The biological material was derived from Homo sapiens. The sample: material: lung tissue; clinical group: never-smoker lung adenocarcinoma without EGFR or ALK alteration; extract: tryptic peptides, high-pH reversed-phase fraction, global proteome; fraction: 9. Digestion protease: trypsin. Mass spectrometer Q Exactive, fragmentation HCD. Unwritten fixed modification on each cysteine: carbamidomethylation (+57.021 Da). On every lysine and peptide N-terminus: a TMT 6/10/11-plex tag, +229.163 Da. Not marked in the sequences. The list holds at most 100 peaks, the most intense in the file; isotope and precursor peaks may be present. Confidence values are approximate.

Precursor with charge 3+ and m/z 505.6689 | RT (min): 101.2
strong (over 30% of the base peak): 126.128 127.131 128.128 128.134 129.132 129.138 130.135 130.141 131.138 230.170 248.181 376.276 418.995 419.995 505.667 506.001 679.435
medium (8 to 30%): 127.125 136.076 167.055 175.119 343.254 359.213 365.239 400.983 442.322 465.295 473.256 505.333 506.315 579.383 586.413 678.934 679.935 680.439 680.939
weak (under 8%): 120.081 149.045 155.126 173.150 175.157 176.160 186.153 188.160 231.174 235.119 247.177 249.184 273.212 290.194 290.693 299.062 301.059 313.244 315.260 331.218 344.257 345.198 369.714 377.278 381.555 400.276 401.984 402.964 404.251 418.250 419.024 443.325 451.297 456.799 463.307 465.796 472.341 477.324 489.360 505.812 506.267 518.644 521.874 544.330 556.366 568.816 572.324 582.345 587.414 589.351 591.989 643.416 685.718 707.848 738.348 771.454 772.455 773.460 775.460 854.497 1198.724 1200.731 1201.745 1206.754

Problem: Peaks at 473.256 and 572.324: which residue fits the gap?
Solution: The peaks are 99.068 apart, matching valine (V) with residue mass 99.068.

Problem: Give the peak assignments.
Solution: 126.128 reporter ion | 127.125 reporter ion | 127.131 reporter ion | 128.128 reporter ion | 128.134 reporter ion | 129.132 reporter ion | 129.138 reporter ion | 130.135 reporter ion | 130.141 reporter ion | 131.138 reporter ion | 230.170 tag ion | 231.174 tag ion M+1 | 331.218 a1 | 359.213 b1 | 376.276 y1 | 377.278 y1 M+1 | 465.295 b4^2 | 465.796 b4^2 M+1 | 472.341 y4^2 | 473.256 b2 | 489.360 y2 | 505.667 parent^3 | 506.001 parent^3 M+1 | 521.874 y5^2 | 544.330 a3 | 572.324 b3 | 586.413 y3 | 587.414 y3 M+1

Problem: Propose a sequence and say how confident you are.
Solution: ENVKPIK
Reliability: 0.99